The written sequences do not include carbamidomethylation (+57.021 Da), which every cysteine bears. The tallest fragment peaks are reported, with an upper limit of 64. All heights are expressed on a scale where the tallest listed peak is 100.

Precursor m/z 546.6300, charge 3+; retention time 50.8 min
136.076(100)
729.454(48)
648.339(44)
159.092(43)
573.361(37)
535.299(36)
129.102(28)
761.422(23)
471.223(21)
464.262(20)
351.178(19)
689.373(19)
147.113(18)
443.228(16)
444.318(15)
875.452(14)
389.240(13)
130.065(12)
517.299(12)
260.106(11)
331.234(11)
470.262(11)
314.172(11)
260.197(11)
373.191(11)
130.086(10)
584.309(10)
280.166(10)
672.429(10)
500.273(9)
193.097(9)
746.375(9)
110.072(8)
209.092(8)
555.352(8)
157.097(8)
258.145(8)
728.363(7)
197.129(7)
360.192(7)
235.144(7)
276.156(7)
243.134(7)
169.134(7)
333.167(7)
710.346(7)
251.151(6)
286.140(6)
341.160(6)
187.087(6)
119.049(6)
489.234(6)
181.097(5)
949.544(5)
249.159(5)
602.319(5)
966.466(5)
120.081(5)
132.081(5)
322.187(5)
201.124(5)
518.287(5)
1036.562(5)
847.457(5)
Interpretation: EPVYLSGYGVELAIK - 0.99
PTMs: none
Elemental formula: C77H120N16O23
Mass error: -1.9 ppm
Bond coverage: 11 of 14
Taxon: Homo sapiens
Residues the ladder does not order: E1-Y4
Peak annotations: y_1 +K 147.113; y_2 +I 260.197; y_3 +A 331.234; y_4 +L 444.318; y_5 +E 573.361; y_6 +V 672.429; y_7 +G 729.454; y_9 +GY 949.544; y_10 +S 1036.562; b_4 489.234; b_5 +L 602.319; b_7 +SG 746.375; b_9 +YG 966.466; y_1-H2O 129.102; y_1-NH3 130.086; y_5-H2O 555.352; b_2-H2O 209.092; b_4-H2O 471.223; b_5-H2O 584.309; b_7-H2O 728.363; int GV 157.097; int PV-CO 169.134; int PV 197.129; int LS 201.124; int EL 243.134; int LSG 258.145; int GVE 286.140; int ELA 314.172; int PVY 360.192; Imm-Y 136.076

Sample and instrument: The sample derives from Homo sapiens. Protease used: trypsin. The fragmentation method was HCD.